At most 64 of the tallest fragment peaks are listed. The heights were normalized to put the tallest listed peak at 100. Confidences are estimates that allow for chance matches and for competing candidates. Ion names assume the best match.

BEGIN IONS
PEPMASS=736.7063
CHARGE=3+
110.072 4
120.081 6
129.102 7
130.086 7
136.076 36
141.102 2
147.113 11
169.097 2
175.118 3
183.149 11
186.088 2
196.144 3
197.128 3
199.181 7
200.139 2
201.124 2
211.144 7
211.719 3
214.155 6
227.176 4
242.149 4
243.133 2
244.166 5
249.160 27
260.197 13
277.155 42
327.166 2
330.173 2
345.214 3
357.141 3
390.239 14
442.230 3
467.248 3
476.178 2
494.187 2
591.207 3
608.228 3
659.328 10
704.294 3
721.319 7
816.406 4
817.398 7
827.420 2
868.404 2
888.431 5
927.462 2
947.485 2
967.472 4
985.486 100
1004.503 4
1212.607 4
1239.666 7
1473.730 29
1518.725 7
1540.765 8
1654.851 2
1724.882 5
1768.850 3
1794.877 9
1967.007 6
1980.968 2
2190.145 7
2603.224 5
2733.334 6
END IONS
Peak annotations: 175.118 -> y1 +R; 659.328 -> y5; 817.398 -> y7 +GT; 888.431 -> y8 +A; 985.486 -> y9 +P; 1212.607 -> y11 +NI; 277.155 -> b2 +YL; 390.239 -> b3 +L; 967.472 -> y9-H2O; 927.462 -> b18-NH3 2+; 249.160 -> a2; 141.102 -> internal PA-CO; 169.097 -> internal PA; 183.149 -> internal IP-CO; 186.088 -> internal AN; 199.181 -> internal LL-CO; 201.124 -> internal IS; 211.144 -> internal IP; 227.176 -> internal LL; 327.166 -> internal PAGT; 110.072 -> Imm-H; 136.076 -> Imm-Y
Call: YLLISGDYANIPAGTPHSYR
Assignment confidence: strong, 90%
Mods: none
Calculated mass: 2207.1011 Da
Mass error: -1.8 ppm
Matched intensity: 58%
Source protein: Quercetin 2,3-dioxygenase (qdoI, P42106)
Protein positions: 87-106
Taxon: Bacillus subtilis
Order not shown by the fragments: Y1-L2, I4-A9, N10-I11, G14-T15, P16-Y19

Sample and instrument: This one is from Bacillus subtilis subsp. subtilis str. 168. The digest was prepared with trypsin. Analysis was carried out on Q Exactive.